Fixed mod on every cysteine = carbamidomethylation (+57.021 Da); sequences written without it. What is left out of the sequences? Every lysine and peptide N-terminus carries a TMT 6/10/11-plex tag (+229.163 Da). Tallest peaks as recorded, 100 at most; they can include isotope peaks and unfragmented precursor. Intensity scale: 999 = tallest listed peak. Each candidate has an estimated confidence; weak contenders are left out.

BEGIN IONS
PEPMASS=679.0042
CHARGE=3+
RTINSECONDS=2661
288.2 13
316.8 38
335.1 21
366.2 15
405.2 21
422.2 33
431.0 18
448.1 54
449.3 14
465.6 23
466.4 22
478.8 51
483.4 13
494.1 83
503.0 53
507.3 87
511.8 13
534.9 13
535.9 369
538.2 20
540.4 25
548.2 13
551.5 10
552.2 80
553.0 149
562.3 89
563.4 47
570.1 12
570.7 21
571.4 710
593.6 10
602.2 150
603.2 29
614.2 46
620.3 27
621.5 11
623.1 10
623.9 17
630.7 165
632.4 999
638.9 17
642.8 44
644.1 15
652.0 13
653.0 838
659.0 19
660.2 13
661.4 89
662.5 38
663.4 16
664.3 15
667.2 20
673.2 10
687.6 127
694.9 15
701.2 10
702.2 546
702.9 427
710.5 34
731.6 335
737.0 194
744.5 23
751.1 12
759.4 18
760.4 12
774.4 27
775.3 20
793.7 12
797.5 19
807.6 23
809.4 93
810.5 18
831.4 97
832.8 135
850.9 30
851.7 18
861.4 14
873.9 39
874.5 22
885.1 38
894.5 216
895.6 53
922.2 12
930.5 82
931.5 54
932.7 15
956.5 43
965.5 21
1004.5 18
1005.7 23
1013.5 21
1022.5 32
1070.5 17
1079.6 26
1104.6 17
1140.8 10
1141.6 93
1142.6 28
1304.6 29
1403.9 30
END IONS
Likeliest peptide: DMAYVFGGAYVPLSCR
Confidence: 99%
Modified residues: only the fixed ones; Mass error: +0.1 ppm; Cleavages seen: 10 of 15; Protein match: Vacuolar protein sorting-associated protein 33B (VPS33B, Q9H267); Protein positions: 508-523; Organism: Homo sapiens; Measured neutral mass: 2033.991 Da; Stretches of unproven order: D1-Y4, P12-L13, C15-R16
Fragment assignments: 335.1 [y2+] | 422.2 [y3+] | 632.4 [y5+] | 316.8 [y5++] | 731.6 [y6+] | 894.5 [y7+] | 965.5 [y8+] | 1022.5 [y9+] | 1079.6 [y10+] | 540.4 [y10++] | 710.5 [b4+] | 809.4 [b5+] | 956.5 [b6+] | 1013.5 [b7+] | 507.3 [b7++] | 535.9 [b8++] | 1141.6 [b9+] | 571.4 [b9++] | 1304.6 [b10+] | 653.0 [b10++] | 1403.9 [b11+] | 702.2 [b11++] | 807.6 [b13++] | 562.3 [b9-H2O++] | 810.5 [b5+ isotope] | 895.6 [y7+ isotope] | 1142.6 [b9+ isotope]

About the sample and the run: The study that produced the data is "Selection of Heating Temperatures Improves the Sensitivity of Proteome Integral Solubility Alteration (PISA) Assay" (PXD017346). The sample originates from Homo sapiens. The study evaluates how the choice of heating temperatures affects the sensitivity of the proteome integral solubility alteration (PISA) thermal shift assay. Human cell line lysate was treated with a ligand (here 10 mM NAD) or control, heated at selected temperatures (52 and 54 °C), and the soluble fractions were compared by TMT-based quantitative proteomics. Conditions of this sample: material: cell line lysate. Proteolysis was carried out with trypsin. Instrument: Orbitrap Fusion; fragmentation: CID. MS2 resolution: low (0.5 m/z tolerance).